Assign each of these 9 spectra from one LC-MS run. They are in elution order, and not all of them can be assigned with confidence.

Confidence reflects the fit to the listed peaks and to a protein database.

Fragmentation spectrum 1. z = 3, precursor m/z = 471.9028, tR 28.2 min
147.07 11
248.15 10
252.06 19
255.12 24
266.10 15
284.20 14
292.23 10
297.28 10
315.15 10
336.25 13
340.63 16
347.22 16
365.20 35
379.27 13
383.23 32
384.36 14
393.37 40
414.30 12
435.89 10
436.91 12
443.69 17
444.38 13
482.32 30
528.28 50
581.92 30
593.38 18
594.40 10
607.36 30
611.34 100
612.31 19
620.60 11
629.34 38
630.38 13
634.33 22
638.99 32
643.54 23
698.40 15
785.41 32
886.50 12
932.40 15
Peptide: HNLYTC[+71.0371]EVVHK
How sure: more likely than not
Labelled peaks: 147.07 [y1] | 252.06 [b2] | 266.10 [y2-H2O] | 284.20 [y2] | 297.28 [y5-H2O++] | 315.15 [b5++] | 347.22 [b3-H2O] | 365.20 [b3] | 383.23 [y3] | 393.37 [y6++] | 443.69 [y7++] | 482.32 [y4] | 528.28 [b4] | 581.92 [y9++] | 593.38 [y5-H2O] | 611.34 [y5] | 612.31 [y5 M+1] | 629.34 [b5] | 630.38 [b5 M+1] | 634.33 [b10++] | 638.99 [y10++] | 785.41 [y6] | 886.50 [y7] | 932.40 [b7]

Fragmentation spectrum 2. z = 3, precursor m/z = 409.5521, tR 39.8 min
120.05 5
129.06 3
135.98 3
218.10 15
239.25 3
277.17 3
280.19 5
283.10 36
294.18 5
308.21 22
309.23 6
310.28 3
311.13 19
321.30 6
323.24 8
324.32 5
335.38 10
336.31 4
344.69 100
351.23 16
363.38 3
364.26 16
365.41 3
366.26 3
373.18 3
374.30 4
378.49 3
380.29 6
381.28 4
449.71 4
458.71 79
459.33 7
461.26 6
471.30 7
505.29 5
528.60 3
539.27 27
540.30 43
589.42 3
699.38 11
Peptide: FYLDVKQN[+0.9840]AK
How sure: more likely than not
Alternative assignments: FYLDVKQ[+0.9840]NAK (less likely)
Labelled peaks for the leading candidate: 129.06 [y1-H2O] | 135.98 [imm. Y] | 218.10 [y2] | 283.10 [a2] | 311.13 [b2] | 344.69 [y6++] | 458.71 [y8++] | 461.26 [y4] | 505.29 [b8++] | 539.27 [b4] | 540.30 [y9++] | 589.42 [y5]

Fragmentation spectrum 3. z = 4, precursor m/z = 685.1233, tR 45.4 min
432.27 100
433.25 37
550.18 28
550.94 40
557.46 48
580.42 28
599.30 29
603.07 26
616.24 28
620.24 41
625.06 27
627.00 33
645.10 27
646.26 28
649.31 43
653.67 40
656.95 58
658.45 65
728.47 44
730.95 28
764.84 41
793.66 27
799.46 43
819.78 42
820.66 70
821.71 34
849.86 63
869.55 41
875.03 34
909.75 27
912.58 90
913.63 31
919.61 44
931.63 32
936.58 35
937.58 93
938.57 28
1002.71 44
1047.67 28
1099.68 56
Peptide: RIEAEEAIKGLN[+0.9840]GQKPSGATEPITVK
How sure: more likely than not
Alternative assignments: RIEAEEAIKGLNGQ[+0.9840]KPSGATEPITVK (less likely)
Labelled peaks for the leading candidate: 557.46 [y5] | 599.30 [b5] | 728.47 [b6] | 764.84 [y15++] | 799.46 [b7] | 849.86 [y17++] | 912.58 [b8] | 1002.71 [y10] | 1099.68 [y11]

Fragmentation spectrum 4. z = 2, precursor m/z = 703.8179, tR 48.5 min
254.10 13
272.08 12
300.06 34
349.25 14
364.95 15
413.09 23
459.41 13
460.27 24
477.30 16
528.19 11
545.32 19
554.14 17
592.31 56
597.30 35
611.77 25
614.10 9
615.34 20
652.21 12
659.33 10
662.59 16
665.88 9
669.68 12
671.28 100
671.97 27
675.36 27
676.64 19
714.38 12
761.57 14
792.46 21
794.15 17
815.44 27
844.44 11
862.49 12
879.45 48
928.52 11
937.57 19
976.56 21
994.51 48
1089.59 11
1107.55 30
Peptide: [+27.9949]-DGVLDSVTDQDSK
How sure: highly likely
Calculated mass: 1405.6209 Da | Mass error: +0.3 ppm | Intensity explained: 50%
Labelled peaks: 272.08 [a3] | 300.06 [b3] | 349.25 [y3] | 460.27 [y4-NH3] | 477.30 [y4] | 528.19 [b5] | 592.31 [y5] | 597.30 [b6-H2O] | 615.34 [b6] | 675.36 [y6-H2O] | 714.38 [b7] | 792.46 [y7] | 815.44 [b8] | 879.45 [y8] | 994.51 [y9] | 1089.59 [y10-H2O] | 1107.55 [y10]

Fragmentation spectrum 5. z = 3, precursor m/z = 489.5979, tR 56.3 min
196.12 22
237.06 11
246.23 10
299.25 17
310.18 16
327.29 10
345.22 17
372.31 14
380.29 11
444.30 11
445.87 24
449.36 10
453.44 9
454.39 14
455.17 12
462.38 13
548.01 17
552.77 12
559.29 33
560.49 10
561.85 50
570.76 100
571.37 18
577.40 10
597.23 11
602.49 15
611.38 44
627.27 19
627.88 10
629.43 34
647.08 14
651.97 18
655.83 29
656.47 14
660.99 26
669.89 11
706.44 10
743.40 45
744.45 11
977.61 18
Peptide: [+27.9949]-KGIYSFNFHVVK
How sure: highly likely
Calculated mass: 1465.7718 Da | Mass error: +0.1 ppm | Intensity explained: 76%
Labelled peaks: 196.12 [b2-H2O] | 246.23 [y2] | 299.25 [a3] | 310.18 [b3-NH3] | 327.29 [b3 or y3-H2O] | 345.22 [y3] | 372.31 [y6++] | 445.87 [y7++] | 552.77 [b9-H2O++] | 559.29 [b5-H2O] | 560.49 [b5-H2O M+1] | 561.85 [b9++] | 570.76 [y9++] | 577.40 [b5] | 602.49 [b10-H2O++] | 611.38 [b10++ or y5-H2O] | 627.27 [y10++] | 629.43 [y5] | 651.97 [b11-H2O++] | 655.83 [y11++] | 660.99 [b11++] | 743.40 [y6] | 744.45 [y6 M+1] | 977.61 [y8]

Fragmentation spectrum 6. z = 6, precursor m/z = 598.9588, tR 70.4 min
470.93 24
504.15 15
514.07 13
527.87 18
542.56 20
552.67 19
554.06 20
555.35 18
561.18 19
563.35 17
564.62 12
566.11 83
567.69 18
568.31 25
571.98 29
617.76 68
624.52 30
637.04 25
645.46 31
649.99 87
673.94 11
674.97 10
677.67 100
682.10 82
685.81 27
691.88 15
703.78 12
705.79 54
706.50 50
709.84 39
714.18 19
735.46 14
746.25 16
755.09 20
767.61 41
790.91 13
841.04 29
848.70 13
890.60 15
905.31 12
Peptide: IGQDSAYEQEGKVQFVIDAVYAM[+15.9949]GHALHAMHR via the M+1 peak
How sure: about even
Alternative assignments: IGQDSAYEQEGKVQFVIDAVYAMGHALHAM[+15.9949]HR via the M+1 peak (less likely)
Labelled peaks for the leading candidate: 514.07 [y4] | 624.52 [y11++] | 705.79 [y12++] | 735.46 [b7] | 767.61 [b14++] | 841.04 [b15++] | 890.60 [b16++] | 905.31 [y16++]

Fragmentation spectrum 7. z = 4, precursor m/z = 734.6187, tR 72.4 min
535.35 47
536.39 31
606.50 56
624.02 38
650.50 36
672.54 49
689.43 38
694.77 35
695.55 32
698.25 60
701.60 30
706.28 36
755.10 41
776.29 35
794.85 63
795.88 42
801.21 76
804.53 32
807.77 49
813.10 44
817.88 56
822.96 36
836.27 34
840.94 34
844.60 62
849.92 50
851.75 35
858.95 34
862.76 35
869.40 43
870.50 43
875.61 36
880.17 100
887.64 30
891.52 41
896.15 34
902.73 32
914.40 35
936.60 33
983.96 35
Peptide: ALKWNYVSTLASEGSYGESGVEAFIQK via the M+1 peak
How sure: highly likely
Calculated mass: 2933.4447 Da | Intensity explained: 28%
Labelled peaks: 535.35 [y4] | 606.50 [y5] | 801.21 [y15++] | 804.53 [b15++] | 844.60 [y16++] | 875.61 [b7] | 880.17 [y17++] | 891.52 [y8] | 936.60 [y18++]

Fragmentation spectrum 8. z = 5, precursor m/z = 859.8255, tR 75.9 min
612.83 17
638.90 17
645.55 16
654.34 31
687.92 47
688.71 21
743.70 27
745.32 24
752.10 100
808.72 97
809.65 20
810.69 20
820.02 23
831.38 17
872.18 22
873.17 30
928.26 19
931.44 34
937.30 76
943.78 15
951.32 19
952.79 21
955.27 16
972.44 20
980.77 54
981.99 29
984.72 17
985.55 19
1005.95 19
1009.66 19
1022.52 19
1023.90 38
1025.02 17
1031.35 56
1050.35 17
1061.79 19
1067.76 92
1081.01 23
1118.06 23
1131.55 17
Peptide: EVEQWFATQTEELN[+0.9840]KQVVSSSEQLQSC[+57.0215]QAEIIELRR via the M+1 peak
How sure: about even
Alternative assignments: EVEQWFATQ[+0.9840]TEELNKQVVSSSEQLQSC[+57.0215]QAEIIELRR via the M+1 peak (less likely); EVEQWFATQTEELNKQ[+0.9840]VVSSSEQLQSC[+57.0215]QAEIIELRR via the M+1 peak (less likely); EVEQ[+0.9840]WFATQTEELNKQVVSSSEQLQSC[+57.0215]QAEIIELRR via the M+1 peak (less likely)
Labelled peaks for the leading candidate: 687.92 [y11++] | 745.32 [y19+++] | 752.10 [y12++] | 808.72 [y13++] | 980.77 [y16++] | 1031.35 [b17++] | 1067.76 [y18++] | 1081.01 [b18++]

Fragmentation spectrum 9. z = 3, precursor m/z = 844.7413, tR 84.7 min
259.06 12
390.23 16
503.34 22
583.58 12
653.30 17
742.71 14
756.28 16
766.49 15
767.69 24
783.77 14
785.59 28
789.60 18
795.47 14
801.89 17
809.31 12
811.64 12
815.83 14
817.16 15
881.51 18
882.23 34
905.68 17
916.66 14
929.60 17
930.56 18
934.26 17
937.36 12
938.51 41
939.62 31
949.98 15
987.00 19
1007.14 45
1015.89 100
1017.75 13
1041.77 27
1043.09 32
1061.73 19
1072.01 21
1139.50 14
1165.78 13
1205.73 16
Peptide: [+27.9949]-TM[+15.9949]IIYFDQVLVNIGNNFDSER
How sure: less likely
Labelled peaks: 390.23 [b3] | 503.34 [b4] | 583.58 [y10++] | 653.30 [y5] | 795.47 [b6-H2O] | 881.51 [y7] | 934.26 [y16++] | 938.51 [y8] | 939.62 [y8 M+1] | 1015.89 [y17++] | 1072.01 [y18++ or b18++]

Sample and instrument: Species listed for the study: Mus musculus and Rattus norvegicus. Experimental condition: material: brain membrane fraction; treatment: affinity purification with anti-GRM4; method: Orbitrap Elite, CID top10. The proteins were cleaved with trypsin. Fragmented using CID. MS2 resolution: low (0.5 m/z tolerance).